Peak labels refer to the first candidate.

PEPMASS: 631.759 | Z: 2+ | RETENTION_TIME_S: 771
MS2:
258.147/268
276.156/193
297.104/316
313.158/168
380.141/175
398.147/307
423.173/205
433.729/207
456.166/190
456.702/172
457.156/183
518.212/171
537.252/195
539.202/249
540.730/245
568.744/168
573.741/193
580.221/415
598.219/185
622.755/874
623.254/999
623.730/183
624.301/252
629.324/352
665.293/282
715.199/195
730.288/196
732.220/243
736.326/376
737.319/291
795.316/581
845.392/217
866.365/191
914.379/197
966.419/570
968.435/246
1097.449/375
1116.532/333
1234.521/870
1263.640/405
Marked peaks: 276.156 = y2 +EK, 665.293 = y5 +QC(+57.02)T, 736.326 = y6 +A, 966.419 = y8 +TE, 1097.449 = y9 +M, 297.104 = b2 +(+27.99)-HM, 398.147 = b3 +T, 598.219 = b5 +EA, 258.147 = y2-18, 540.730 = y9-17^2, 380.141 = b3-18, 580.221 = b5-18, 622.755 = precursor-18^2, 623.254 = precursor-17^2
Leading candidate: (+27.99)-HMTEAQC(+57.02)TEK [90%]
Mods: formylation on the N-terminus and carbamidomethylation on C7
Monoisotopic mass: 1261.5067 Da
Share of listed intensity explained: 45%
Bond coverage: 6 of 9

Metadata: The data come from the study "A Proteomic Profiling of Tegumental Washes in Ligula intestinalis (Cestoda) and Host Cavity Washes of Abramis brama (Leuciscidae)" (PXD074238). Conditions of this sample: extract: PBS wash with protease inhibitors. Digested with trypsin. Note that the instrument was timsTOF Pro.